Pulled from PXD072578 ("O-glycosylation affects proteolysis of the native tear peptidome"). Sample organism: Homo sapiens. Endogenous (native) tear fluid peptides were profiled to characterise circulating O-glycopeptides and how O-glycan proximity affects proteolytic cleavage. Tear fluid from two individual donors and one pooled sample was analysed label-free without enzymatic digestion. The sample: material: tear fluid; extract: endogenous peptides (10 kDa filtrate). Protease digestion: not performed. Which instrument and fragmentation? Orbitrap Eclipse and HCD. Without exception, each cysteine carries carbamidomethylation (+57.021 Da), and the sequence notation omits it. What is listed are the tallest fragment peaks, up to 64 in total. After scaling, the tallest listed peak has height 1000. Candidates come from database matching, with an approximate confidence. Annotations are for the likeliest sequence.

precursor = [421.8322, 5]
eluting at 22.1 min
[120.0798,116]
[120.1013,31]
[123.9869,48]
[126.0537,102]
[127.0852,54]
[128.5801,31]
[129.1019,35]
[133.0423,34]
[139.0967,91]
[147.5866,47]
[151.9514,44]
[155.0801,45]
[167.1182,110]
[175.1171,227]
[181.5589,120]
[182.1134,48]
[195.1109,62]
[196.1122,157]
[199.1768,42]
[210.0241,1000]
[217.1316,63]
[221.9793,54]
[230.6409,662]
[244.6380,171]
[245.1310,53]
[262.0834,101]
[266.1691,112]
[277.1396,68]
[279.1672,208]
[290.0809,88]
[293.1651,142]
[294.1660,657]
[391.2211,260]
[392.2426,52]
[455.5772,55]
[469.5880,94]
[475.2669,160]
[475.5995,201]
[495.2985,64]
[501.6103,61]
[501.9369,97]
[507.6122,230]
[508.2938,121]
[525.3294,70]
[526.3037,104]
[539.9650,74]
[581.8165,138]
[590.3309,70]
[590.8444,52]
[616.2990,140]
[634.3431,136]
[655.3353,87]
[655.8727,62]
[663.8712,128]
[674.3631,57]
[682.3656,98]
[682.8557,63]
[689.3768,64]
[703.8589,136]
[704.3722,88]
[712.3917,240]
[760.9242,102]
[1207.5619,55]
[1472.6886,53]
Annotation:
ion	m/z
Imm-F	120.0798
b2++	147.5866
y1	175.1171
b3++	196.1122
b4++	244.6380
internal PF	245.1310
a2	266.1691
b2-NH3	277.1396
b5++	293.1651
b2	294.1660
b3	391.2211
y11+++	475.2669
y11+++ 13C	475.5995
y12+++	507.6122
y4-NH3	508.2938
y4	525.3294
y8++	526.3037
y13+++	539.9650
y9-NH3++	581.8165
y9++	590.3309
y10-NH3++	655.3353
y10++	663.8712
b6	682.3656
b12-H2O++	703.8589
y11++	712.3917
y12++	760.9242
Leading candidate: RHPPPPPFQNQQRPPRR (confidence 0.99)
Molecular formula: C93H145N35O22 | Precursor mass error: -2.7 ppm | Intensity explained: 48% | Bonds covered: 10 of 16 | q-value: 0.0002 | Source protein: Proline-rich protein 4 (PRR4, Q16378) | Measured neutral mass: 2104.125 Da